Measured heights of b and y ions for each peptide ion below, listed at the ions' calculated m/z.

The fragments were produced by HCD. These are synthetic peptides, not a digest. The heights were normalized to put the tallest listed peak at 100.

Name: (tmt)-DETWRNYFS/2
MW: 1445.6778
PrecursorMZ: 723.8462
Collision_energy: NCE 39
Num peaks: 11
106.050 4 y1
253.118 6 y2
345.197 100 b1
459.238 32 b5^2+
474.240 46 b2
516.259 19 b6^2+
575.287 67 b3
597.791 9 b7^2+
761.367 24 b4
973.453 12 y7
1102.495 15 y8

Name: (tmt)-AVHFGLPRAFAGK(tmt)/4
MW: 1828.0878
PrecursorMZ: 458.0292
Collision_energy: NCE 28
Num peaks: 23
252.671 1 y3^2+
269.171 63 b3^2+
301.207 5 b1
342.705 12 b4^2+
369.892 3 b8^3+
371.216 20 b5^2+
376.276 2 y1
400.276 49 b2
427.758 6 b6^2+
431.594 6 y10^3+
433.297 10 y2
442.594 2 b10^3+
466.273 3 b11^3+
477.280 8 y11^3+
488.301 50 y7^2+
504.334 5 y3
537.335 33 b3
544.843 11 y8^2+
573.353 100 y9^2+
646.887 63 y10^2+
651.403 1 y4
663.388 1 b10^2+
722.440 1 y5

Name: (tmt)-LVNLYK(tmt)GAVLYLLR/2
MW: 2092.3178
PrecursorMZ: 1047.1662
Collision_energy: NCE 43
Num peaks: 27
175.119 44 y1
288.203 7 y2
343.254 100 b1
401.287 6 y3
442.323 33 b2
556.366 54 b3
564.350 9 y4
623.900 8 b7^2+
631.413 2 y9^2+
659.418 35 b8^2+
669.450 20 b4
677.434 8 y5
708.953 35 b9^2+
712.945 3 y10^2+
765.495 30 b10^2+
776.503 6 y6
832.513 13 b5
847.026 9 b11^2+
847.540 13 y7
876.043 4 y13^2+
903.568 4 b12^2+
904.561 19 y8
1189.771 3 b6
1261.819 8 y9
1317.829 4 b8
1424.883 6 y10
1652.010 4 y12

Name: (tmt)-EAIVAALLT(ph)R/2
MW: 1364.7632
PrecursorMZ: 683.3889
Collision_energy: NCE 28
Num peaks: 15
175.119 100 y1
359.213 30 b1
430.250 18 b2
469.217 4 y3
543.334 28 b3
642.402 30 b4
653.338 8 y5
713.440 24 b5
724.375 5 y6
784.477 35 b6
823.444 7 y7
897.561 34 b7
936.528 6 y8
1007.565 5 y9
1010.645 20 b8

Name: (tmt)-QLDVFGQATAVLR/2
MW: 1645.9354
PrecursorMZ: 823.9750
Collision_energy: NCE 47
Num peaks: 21
175.119 64 y1
288.203 10 y2
358.229 67 b1
387.271 5 y3
458.309 9 y4
471.313 14 b2
559.356 5 y5
586.340 100 b3
630.393 4 y6
685.408 48 b4
758.452 1 y7
832.477 17 b5
889.498 14 b6
962.542 5 y9
1017.557 7 b7
1061.610 12 y10
1088.594 2 b8
1176.637 3 y11
1189.641 1 b9
1289.721 1 y12
1472.831 1 b12

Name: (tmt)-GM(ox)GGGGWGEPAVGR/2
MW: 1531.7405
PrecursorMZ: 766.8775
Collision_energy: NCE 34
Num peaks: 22
175.119 22 y1
232.140 11 y2
287.192 16 b1
331.209 5 y3
402.246 2 y4
434.227 5 b2
491.249 2 b3
499.299 100 y5
548.270 2 b4
605.291 2 b5
628.341 3 y6
662.313 3 b6
685.363 17 y7
848.392 5 b7
871.442 3 y8
905.414 2 b8
928.464 4 y9
985.485 3 y10
1034.456 15 b9
1042.506 5 y11
1099.528 12 y12
1202.546 2 b11

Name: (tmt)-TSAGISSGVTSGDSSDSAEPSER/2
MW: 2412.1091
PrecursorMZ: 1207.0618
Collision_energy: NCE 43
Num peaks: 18
175.119 49 y1
304.162 5 y2
331.218 36 b1
418.250 40 b2
488.246 100 y4
489.287 28 b3
546.308 79 b4
659.393 27 b5
688.326 7 y6
746.425 17 b6
775.358 74 y7
833.457 9 b7
890.478 20 b8
989.547 12 b9
1064.449 33 y10
1090.594 3 b10
1179.476 3 y11
1349.675 6 b13

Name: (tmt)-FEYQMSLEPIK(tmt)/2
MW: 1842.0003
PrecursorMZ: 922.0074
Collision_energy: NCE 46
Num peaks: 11
376.276 52 y1
377.239 56 b1
489.360 11 y2
506.281 100 b2
586.413 35 y3
669.345 38 b3
715.455 3 y4
797.403 49 b4
928.444 16 b5
1015.476 11 b6
1128.560 1 b7

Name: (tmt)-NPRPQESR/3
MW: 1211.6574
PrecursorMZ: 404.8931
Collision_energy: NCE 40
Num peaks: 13
175.119 64 y1
262.151 64 y2
299.187 21 b3^2+
308.656 9 y5^2+
344.213 100 b1
391.194 15 y3
411.743 8 b5^2+
435.233 29 y7^2+
441.266 7 b2
476.264 18 b6^2+
519.252 18 y4
519.780 16 b7^2+
616.305 97 y5

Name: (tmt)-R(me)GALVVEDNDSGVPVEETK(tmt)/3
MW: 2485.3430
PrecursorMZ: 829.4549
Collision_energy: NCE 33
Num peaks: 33
370.753 3 b5^2+
376.276 11 y1
400.287 1 b1
420.287 5 b6^2+
466.269 50 y6^2+
477.323 19 y2
484.808 7 b7^2+
515.803 3 y7^2+
542.322 23 b8^2+
599.343 5 b9^2+
606.366 17 y3
641.430 2 b4
656.857 35 b10^2+
700.373 18 b11^2+
728.883 85 b12^2+
735.409 38 y4
740.498 4 b5
778.418 38 b13^2+
826.944 2 b14^2+
834.477 10 y5
839.566 4 b6
876.478 1 b15^2+
931.530 100 y6
940.999 1 b16^2+
968.609 3 b7
1030.598 1 y7
1083.636 4 b8
1087.620 3 y8
1174.652 2 y9
1312.706 3 b10
1399.738 1 b11
1456.759 7 b12
1555.828 11 b13

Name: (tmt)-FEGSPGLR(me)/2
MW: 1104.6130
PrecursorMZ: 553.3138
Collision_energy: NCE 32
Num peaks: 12
189.135 100 y1
302.219 14 y2
377.239 25 b1
456.293 15 y4
506.281 30 b2
543.325 5 y5
563.303 12 b3
600.346 39 y6
650.335 49 b4
729.389 27 y7
804.409 51 b6
917.493 42 b7

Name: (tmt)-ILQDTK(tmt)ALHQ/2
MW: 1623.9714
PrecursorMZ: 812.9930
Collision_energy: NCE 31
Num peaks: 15
284.135 24 y2
343.254 29 b1
456.338 14 b2
579.368 10 b6^2+
584.397 10 b3
614.887 24 b7^2+
671.429 52 b8^2+
699.424 29 b4
739.958 100 b9^2+
926.562 19 y6
1041.589 5 y7
1169.648 5 y8
1228.767 10 b7
1282.732 14 y9
1341.851 10 b8

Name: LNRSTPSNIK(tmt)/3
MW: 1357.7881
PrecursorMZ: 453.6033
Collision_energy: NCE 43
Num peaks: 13
228.134 3 b2
376.276 100 y1
384.235 10 b3
471.267 5 b4
489.360 22 y2
492.267 1 b9^2+
566.338 1 y8^2+
572.315 18 b5
603.403 9 y3
623.359 2 y9^2+
690.435 6 y4
756.400 6 b7
870.443 10 b8

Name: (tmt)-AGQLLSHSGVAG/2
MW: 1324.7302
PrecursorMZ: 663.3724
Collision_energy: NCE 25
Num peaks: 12
390.198 4 y5
468.777 11 b7^2+
512.293 23 b8^2+
527.257 4 y6
540.804 29 b9^2+
590.338 100 b10^2+
599.371 2 b4
614.289 5 y7
625.856 66 b11^2+
712.456 8 b5
799.488 7 b6
936.546 6 b7